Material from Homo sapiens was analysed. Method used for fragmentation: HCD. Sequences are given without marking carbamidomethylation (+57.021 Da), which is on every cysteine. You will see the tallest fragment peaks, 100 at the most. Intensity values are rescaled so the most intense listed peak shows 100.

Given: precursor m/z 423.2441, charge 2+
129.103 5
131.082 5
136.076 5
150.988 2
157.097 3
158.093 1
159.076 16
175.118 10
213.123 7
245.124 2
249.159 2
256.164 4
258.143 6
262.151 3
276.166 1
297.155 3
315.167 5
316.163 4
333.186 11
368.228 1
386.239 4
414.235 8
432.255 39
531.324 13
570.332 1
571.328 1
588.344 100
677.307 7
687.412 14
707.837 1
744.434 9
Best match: TGVGVVASR [99%]
Modified residues: none | Molecular formula: C35H64N12O12 | Calculated monoisotopic mass: 844.4767 Da | Error: -3.6 ppm | Matched intensity: 91% | Cleavages seen: 8 of 8 | From protein: Multivesicular body subunit 12B (MVB12B, Q9H7P6) | Location: 51-59
Peak labels:
175.118 → y1
262.151 → y2
333.186 → y3
432.255 → y4
531.324 → y5
588.344 → y6
687.412 → y7
744.434 → y8
159.076 → b2
258.143 → b3
315.167 → b4
414.235 → b5
158.093 → y1-NH3
245.124 → y2-NH3
316.163 → y3-NH3
570.332 → y6-H2O
297.155 → b4-H2O
131.082 → a2
386.239 → a5
129.103 → GV-CO internal
157.097 → GV internal
256.164 → VGV internal